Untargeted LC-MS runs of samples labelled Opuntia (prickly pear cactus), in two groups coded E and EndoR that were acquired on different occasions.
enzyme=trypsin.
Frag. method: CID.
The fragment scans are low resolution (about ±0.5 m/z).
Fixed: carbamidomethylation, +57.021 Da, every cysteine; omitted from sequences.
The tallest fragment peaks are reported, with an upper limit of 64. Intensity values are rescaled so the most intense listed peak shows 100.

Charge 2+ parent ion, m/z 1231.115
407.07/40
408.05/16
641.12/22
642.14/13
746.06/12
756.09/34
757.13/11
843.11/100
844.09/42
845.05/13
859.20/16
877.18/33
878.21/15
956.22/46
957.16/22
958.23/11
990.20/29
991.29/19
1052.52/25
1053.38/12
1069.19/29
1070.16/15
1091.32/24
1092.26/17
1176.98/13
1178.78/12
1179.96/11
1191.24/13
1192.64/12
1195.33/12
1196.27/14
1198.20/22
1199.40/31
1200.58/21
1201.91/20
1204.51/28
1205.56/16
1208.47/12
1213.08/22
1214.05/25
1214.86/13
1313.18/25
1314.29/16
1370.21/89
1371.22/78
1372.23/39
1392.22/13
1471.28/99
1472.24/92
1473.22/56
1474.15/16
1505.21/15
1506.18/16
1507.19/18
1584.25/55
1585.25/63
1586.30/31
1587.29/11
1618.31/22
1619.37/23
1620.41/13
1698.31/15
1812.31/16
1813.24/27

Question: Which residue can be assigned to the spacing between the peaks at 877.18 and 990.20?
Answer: Taking the difference yields 113.02, in agreement with leucine or isoleucine (L/I), residue mass 113.08.

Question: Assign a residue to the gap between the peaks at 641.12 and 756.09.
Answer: For a gap of 114.97, the match is aspartate (D), with residue mass 115.03.

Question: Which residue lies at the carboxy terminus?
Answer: Lysine [K].

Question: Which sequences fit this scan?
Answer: MLLYQDIITGDELLSDSFPYK (prob. 99%)

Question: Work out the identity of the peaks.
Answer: 843.11 is y7 | 1471.28 is y13 | 1472.24 is y13 isotope | 1370.21 is y12 | 1371.22 is y12 isotope | 956.22 is y8 | 844.09 is y7 isotope | 407.07 is y3 | 756.09 is y6 | 877.18 is b7 | 1069.19 is y9 | 990.20 is b8 | 1313.18 is y11 | 1052.52 is y18++ | 1091.32 is b9 | 641.12 is y5 | 957.16 is y8 isotope | 1198.20 is y10 | 991.29 is b8 isotope | 1092.26 is b9 isotope | 1314.29 is y11 isotope | 859.20 is b7-H2O | 878.21 is b7 isotope | 1070.16 is y9 isotope | 1392.22 is b12 | 746.06 is b6-H2O | 757.13 is y6 isotope

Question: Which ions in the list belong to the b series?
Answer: b7, b8, b9 and b12.

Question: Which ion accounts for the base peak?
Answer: You are looking at y7 at m/z 843.11, which corresponds to the last 7 residues (SDSFPYK), charge 1+.